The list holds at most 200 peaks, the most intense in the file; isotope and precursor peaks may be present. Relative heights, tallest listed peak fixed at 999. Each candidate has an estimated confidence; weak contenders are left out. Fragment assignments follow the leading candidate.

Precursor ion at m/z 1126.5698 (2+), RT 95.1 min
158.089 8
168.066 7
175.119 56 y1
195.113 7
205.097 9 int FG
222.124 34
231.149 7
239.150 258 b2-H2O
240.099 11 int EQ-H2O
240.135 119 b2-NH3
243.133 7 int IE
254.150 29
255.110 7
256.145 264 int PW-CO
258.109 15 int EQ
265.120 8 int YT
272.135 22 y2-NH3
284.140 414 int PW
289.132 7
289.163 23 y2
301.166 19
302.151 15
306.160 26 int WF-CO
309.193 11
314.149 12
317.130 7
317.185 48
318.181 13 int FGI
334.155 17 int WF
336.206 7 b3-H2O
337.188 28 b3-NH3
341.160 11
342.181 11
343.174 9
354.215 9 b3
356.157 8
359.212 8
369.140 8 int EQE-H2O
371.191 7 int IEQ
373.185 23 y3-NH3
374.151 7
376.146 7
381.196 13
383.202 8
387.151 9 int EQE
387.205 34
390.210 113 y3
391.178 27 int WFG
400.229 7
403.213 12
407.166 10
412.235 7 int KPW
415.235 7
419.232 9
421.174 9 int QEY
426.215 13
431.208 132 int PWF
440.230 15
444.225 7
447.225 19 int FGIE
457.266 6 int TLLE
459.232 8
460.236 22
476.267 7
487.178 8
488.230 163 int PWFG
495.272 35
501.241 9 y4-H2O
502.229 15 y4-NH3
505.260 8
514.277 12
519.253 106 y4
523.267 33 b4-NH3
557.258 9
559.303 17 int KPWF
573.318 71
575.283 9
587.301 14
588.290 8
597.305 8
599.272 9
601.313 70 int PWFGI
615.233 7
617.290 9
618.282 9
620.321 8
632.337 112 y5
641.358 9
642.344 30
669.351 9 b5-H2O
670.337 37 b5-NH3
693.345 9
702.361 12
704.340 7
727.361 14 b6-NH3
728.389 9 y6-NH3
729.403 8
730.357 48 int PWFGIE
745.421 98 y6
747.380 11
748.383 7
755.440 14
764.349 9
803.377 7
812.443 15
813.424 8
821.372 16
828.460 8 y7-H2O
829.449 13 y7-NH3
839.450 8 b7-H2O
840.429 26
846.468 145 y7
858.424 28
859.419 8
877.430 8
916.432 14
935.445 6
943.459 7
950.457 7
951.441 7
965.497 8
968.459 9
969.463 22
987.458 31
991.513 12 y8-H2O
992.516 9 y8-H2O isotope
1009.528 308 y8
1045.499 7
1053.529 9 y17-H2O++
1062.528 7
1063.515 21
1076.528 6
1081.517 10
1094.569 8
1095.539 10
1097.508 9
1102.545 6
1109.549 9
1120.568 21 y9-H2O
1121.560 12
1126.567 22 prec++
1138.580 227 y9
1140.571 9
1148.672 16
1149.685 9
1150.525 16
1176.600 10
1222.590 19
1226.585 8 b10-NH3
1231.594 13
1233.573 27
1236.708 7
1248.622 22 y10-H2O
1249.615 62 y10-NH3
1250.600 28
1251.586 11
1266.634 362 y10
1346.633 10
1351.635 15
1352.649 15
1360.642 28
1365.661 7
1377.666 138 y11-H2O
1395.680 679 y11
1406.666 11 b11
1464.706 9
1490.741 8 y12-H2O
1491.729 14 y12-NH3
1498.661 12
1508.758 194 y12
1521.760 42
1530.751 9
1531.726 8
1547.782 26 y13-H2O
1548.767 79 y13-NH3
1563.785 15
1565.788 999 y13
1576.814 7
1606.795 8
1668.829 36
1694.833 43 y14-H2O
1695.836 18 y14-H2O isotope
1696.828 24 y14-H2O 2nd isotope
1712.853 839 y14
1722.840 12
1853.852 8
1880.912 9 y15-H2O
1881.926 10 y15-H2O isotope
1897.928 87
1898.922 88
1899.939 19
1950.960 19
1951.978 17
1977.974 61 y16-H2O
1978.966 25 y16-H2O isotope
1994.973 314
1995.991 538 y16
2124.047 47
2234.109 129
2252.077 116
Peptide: QKPWFGIEQEYTLLETNR [0.99]
PTMs: none
Formula: C103H154N26O31
Cleavages seen: 16 of 17
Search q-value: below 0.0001
Protein: Glutamine synthetase (g.12758, A0A1B6FKB6)
Position in protein: 158-175
Order taken from the database: Q1-K2

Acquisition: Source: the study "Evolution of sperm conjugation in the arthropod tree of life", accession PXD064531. Conditions of this sample: organism: Cuerna striata; material: spermatostyles (pooled from several males); extract: SDS-PAGE gel slice, in-gel tryptic digest; fraction: gel slice 2. Enzyme: trypsin. The mass spectrometer was Orbitrap Fusion Lumos.